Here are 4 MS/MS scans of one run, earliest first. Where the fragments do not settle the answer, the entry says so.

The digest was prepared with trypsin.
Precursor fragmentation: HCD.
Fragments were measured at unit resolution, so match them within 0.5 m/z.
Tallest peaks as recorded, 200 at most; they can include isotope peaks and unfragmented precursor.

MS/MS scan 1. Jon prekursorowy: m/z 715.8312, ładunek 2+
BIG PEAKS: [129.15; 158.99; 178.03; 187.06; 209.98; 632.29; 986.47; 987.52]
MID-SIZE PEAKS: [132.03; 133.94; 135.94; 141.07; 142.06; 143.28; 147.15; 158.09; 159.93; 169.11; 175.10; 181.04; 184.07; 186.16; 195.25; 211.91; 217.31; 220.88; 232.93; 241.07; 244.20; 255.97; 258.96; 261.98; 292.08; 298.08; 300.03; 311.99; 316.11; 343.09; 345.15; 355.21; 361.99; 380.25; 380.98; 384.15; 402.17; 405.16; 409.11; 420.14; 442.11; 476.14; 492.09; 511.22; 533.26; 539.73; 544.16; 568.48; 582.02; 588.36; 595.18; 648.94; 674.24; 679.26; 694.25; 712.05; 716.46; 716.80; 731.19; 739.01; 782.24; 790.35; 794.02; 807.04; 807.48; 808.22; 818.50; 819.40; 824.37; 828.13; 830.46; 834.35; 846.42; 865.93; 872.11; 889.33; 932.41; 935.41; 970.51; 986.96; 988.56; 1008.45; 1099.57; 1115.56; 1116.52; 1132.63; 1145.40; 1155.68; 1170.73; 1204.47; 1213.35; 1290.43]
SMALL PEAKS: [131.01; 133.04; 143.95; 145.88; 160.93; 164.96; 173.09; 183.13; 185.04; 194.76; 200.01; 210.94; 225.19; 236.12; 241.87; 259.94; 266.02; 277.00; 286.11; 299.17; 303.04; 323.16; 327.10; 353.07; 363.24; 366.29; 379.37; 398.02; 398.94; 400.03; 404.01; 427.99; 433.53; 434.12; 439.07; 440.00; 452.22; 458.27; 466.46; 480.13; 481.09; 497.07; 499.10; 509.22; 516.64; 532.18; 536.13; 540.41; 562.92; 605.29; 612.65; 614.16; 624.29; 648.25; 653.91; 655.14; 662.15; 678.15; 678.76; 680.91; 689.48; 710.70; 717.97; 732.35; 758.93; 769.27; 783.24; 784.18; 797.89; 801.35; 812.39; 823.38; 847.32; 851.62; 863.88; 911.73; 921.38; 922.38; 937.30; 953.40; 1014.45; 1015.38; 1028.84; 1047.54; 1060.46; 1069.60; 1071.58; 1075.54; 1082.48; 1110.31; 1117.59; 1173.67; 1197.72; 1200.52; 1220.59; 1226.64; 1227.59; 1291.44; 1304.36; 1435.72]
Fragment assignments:
158.09	y(1)-NH3
169.11	b(2)-H2O
175.10	y(1)
187.06	b(2)
286.11	y(2)-H2O
298.08	b(3)-H2O
316.11	b(3)
405.16	y(3)
533.26	y(4)
595.18	b(6)-H2O
632.29	y(5)
801.35	y(6)-NH3
818.50	y(6)
819.40	y(6) isotope
889.33	y(7)
986.47	y(8)
1008.45	b(9)-H2O
1115.56	y(9)
1116.52	y(9) isotope
Call: GEEEPAWVQTER, almost certain, 99%
Formula: C61H91N17O23 | Specificity: one end was not made by the enzyme | Residues whose order the peaks leave open: G1-E2, T10-E11

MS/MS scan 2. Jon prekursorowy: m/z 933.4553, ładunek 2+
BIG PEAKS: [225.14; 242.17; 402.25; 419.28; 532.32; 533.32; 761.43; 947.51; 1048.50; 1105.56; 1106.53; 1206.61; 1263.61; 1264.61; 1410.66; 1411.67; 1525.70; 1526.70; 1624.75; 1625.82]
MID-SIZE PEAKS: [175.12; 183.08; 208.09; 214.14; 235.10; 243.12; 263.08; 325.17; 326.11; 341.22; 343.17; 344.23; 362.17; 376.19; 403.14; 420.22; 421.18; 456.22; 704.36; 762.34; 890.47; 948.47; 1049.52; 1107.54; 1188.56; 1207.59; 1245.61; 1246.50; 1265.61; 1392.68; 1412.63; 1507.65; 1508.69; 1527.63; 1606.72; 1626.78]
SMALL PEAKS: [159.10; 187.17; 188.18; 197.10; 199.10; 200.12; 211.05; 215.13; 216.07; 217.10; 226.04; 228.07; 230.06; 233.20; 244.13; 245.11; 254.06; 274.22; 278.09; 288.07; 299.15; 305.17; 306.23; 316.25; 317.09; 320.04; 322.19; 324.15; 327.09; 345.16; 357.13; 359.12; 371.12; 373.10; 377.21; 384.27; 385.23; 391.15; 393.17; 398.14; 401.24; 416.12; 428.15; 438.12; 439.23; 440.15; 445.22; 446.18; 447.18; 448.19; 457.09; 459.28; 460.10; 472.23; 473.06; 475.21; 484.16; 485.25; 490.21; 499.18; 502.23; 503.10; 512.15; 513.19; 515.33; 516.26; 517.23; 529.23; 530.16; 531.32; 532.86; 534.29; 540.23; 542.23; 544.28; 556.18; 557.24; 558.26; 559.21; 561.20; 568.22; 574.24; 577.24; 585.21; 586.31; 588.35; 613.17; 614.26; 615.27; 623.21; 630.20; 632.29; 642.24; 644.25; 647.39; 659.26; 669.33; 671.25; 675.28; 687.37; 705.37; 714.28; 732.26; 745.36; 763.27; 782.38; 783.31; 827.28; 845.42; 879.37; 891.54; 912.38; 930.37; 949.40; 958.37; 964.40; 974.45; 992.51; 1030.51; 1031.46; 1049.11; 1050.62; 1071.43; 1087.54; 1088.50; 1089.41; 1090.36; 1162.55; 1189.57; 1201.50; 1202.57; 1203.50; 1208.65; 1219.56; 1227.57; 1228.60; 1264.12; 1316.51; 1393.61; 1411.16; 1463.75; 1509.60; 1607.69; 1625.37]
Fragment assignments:
175.12	y(1)
214.14	a(2)
225.14	b(2)-NH3
242.17	b(2)
305.17	y(2)-NH3
322.19	y(2)
341.22	b(3)
401.24	y(3)-H2O
402.25	y(3)-NH3
403.14	y(3)-NH3 isotope
419.28	y(3)
420.22	y(3) isotope
439.23	b(4)-NH3
440.15	b(4)-NH3 isotope
456.22	b(4)
457.09	b(4) isotope
515.33	y(4)-NH3
532.32	y(4)
642.24	b(6)-H2O
647.39	y(5)
704.36	y(6)
705.37	y(6) isotope
761.43	y(7) or b(7)
890.47	y(8)
891.54	y(8) isotope
947.51	y(9)
948.47	y(9) isotope
1030.51	y(10)-H2O
1048.50	y(10)
1105.56	y(11)
1106.53	y(11) isotope
1162.55	b(12)
1188.56	y(12)-H2O
1201.50	b(13)-H2O
1206.61	y(12)
1207.59	y(12) isotope
1219.56	b(13)
1245.61	y(13)-H2O
1246.50	y(13)-H2O isotope
1263.61	y(13)
1392.68	y(14)-H2O
1410.66	y(14)
1508.69	y(15)-NH3
1509.60	y(15)-NH3 isotope
1525.70	y(15)
1606.72	y(16)-H2O
1624.75	y(16)
Call: LQVDFGTGTGEGGDIPFR, almost certain, 99%
Formula: C82H124N22O28 | Specificity: one end was not made by the enzyme | Residues whose order the peaks leave open: L1-Q2, E11-G12

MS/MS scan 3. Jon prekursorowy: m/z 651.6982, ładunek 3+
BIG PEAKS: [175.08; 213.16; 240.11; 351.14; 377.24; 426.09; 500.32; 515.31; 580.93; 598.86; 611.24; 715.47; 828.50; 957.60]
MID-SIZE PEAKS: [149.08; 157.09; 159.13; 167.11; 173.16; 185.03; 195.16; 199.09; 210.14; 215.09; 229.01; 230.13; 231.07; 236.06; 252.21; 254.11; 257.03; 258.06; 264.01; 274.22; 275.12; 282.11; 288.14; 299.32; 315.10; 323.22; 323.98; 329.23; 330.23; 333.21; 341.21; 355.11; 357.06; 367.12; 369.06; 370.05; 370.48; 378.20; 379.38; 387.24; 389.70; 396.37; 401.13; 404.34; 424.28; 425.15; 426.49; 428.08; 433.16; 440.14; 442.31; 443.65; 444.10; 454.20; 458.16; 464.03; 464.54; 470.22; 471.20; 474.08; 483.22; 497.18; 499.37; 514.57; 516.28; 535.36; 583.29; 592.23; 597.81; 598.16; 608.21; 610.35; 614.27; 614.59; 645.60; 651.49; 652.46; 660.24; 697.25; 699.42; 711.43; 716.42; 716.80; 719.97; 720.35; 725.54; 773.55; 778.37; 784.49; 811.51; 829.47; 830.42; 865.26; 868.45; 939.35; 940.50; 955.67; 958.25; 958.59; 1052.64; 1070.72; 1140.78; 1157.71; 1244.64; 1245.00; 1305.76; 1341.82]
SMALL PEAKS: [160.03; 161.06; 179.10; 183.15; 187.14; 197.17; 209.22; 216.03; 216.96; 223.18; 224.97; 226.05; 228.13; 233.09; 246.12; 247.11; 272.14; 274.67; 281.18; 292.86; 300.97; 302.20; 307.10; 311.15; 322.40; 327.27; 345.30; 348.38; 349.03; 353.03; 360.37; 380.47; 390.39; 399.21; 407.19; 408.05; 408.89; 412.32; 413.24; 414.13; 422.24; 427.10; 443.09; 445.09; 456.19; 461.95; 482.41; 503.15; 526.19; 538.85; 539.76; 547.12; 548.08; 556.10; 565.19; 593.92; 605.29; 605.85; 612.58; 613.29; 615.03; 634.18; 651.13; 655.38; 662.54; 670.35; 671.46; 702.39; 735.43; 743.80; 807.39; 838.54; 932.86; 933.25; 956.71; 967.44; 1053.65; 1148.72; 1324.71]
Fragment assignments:
159.13	imm W
175.08	y(1)
230.13	a(2)
240.11	b(2)-H2O
258.06	b(2)
274.22	y(2)
387.24	y(3)
426.09	b(3)-H2O
433.16	b(8)-H2O++
442.31	b(8)++
444.10	b(3)
497.18	b(4)-H2O
500.32	y(4)
515.31	b(4)
614.27	y(5)
715.47	y(6)
716.42	y(6) isotope
719.97	y(13)++
811.51	y(7)-NH3
828.50	y(7)
829.47	y(7) isotope
957.60	y(8)
1070.72	y(9)
1157.71	y(10)
1244.64	y(11)
1341.82	y(12)
Call: (+57.02)-VTWAPPSSIELTNLLVR, more likely than not, 75%

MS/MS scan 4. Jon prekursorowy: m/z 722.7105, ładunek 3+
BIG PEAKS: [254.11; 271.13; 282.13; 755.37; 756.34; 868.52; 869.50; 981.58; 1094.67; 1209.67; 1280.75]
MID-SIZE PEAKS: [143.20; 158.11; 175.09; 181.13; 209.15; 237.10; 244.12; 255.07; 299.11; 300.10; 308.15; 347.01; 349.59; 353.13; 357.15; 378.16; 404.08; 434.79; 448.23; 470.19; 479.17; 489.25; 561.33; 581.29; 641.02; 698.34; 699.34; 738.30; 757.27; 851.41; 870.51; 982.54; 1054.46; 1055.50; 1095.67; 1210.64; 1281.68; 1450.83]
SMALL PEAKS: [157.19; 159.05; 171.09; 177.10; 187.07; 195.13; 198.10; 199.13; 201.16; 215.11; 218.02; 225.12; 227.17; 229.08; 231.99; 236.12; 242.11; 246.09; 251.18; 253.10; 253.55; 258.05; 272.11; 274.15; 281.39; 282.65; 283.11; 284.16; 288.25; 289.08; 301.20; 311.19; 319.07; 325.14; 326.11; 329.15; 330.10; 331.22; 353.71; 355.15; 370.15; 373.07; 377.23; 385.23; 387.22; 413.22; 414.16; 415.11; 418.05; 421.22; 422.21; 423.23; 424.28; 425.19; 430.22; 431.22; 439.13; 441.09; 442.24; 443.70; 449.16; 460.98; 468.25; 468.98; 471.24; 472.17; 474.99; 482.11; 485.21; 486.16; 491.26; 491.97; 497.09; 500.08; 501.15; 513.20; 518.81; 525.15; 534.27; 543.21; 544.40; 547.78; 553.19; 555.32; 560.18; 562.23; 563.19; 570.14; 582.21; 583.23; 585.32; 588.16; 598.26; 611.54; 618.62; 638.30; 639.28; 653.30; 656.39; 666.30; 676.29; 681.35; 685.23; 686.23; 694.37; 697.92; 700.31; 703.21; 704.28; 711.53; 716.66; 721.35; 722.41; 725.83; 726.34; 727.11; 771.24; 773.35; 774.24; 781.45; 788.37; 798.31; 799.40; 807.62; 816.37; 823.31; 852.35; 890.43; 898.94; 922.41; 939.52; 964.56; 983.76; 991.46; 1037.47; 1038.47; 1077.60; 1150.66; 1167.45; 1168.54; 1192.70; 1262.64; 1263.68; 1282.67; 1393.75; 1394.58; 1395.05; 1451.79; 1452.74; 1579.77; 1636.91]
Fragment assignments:
175.09	y(1)
271.13	a(2) or y(2)-NH3
282.13	b(2)-NH3
288.25	y(2)
299.11	b(2)
353.13	b(3)-NH3
370.15	b(3)
431.22	y(3)-NH3
448.23	y(3)
449.16	y(3) isotope
561.33	y(4)
562.23	y(4) isotope
681.35	y(5)-NH3
698.34	y(5)
738.30	y(6)-NH3
755.37	y(6)
756.34	y(6) isotope
773.35	b(7)
868.52	y(7)
869.50	y(7) isotope
964.56	y(8)-NH3
981.58	y(8)
982.54	y(8) isotope
1054.46	b(10)-H2O
1094.67	y(9)
1095.67	y(9) isotope
1209.67	y(10)
1210.64	y(10) isotope
1280.75	y(11)
1281.68	y(11) isotope
1450.83	y(13)
1451.79	y(13) isotope
1579.77	y(14)
1636.91	y(15)
Call: (+57.02)-QLAC(+57.02)GEGLADLIIGHLC(+57.02)IR, about even, 55%